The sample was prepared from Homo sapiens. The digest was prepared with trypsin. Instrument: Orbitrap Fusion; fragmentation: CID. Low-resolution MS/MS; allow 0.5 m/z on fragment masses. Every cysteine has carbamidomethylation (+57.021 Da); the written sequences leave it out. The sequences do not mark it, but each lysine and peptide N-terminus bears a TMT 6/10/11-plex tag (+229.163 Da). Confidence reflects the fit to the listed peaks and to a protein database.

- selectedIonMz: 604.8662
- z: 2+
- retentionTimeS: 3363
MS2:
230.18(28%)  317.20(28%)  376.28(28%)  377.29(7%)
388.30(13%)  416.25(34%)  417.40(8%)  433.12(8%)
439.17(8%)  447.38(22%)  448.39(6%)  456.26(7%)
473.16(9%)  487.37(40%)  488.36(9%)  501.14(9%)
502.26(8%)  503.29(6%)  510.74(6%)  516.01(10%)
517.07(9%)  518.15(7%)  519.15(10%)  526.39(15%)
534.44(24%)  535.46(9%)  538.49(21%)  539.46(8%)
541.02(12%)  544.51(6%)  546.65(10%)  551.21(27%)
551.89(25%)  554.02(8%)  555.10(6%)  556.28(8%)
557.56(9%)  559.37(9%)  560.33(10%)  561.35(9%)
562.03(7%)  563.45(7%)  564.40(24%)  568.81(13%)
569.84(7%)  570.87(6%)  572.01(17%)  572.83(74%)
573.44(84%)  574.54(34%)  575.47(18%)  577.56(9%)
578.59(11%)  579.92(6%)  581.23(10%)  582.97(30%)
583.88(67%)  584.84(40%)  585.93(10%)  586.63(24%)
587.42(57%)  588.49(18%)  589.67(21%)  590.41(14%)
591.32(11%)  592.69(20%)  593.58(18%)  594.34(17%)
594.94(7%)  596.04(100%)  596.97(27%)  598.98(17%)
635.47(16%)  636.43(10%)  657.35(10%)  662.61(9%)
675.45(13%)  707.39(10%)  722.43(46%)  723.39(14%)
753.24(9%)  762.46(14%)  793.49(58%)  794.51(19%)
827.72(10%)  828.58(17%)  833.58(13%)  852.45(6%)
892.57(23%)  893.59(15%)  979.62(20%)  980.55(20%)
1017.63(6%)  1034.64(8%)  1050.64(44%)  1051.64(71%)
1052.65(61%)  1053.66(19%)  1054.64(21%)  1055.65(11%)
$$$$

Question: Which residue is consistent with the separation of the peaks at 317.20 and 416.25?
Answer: Measured gap 99.05 versus residue mass 99.07: a match to valine (V).

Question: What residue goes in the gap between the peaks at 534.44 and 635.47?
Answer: The spacing of 101.03 matches threonine (T), whose residue mass is 101.05.

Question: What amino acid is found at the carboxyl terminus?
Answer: The residue is lysine (K).

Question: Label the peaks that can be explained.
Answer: [(596.04, "p-H2O++"), (793.49, "y6"), (722.43, "y5"), (487.37, "b3"), (416.25, "b2"), (376.28, "y1"), (317.20, "b1"), (534.44, "y3"), (892.57, "y7"), (447.38, "y2"), (794.51, "y6 isotope"), (635.47, "y4"), (893.59, "y7 isotope"), (723.39, "y5 isotope"), (762.46, "b6"), (833.58, "b7"), (675.45, "b5"), (388.30, "a2"), (488.36, "b3 isotope"), (535.46, "y3 isotope"), (417.40, "b2 isotope"), (556.28, "b4-H2O"), (377.29, "y1 isotope"), (448.39, "y2 isotope")]

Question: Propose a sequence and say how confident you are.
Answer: SVASTSAK
ID confidence: 99%
Other possibilities: none

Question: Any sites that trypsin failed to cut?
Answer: None were missed.

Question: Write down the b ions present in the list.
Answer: b1, b2, b3, b5, b6 and b7.

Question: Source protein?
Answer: Probable JmjC domain-containing histone demethylation protein 2C (JMJD1C, Q15652), residues 969 to 976.

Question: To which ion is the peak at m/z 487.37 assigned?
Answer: m/z: 487.37 | Ion: b3 | Description: the first 3 residues (SVA), charge 1+